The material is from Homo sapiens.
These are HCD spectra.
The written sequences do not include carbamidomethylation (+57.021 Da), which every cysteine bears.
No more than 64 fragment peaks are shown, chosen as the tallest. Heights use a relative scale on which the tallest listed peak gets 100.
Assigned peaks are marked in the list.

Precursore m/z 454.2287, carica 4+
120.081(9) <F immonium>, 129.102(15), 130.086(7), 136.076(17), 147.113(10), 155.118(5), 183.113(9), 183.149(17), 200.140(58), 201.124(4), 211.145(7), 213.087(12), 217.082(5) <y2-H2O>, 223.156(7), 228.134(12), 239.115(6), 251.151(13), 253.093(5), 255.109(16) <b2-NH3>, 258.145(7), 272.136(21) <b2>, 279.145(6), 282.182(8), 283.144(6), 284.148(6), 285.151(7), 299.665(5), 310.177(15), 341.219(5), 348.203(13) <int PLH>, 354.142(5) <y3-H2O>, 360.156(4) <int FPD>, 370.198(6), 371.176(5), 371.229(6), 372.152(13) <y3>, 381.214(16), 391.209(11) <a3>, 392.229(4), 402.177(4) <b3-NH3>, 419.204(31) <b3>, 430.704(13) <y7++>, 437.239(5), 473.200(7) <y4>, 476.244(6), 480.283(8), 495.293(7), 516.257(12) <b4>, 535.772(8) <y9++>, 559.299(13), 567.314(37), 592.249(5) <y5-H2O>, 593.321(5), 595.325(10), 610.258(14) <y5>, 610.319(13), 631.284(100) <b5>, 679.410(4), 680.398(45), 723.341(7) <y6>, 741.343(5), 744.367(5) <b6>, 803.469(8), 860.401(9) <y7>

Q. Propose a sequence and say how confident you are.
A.
1. DRFPDLPLHIHTHDT | 99%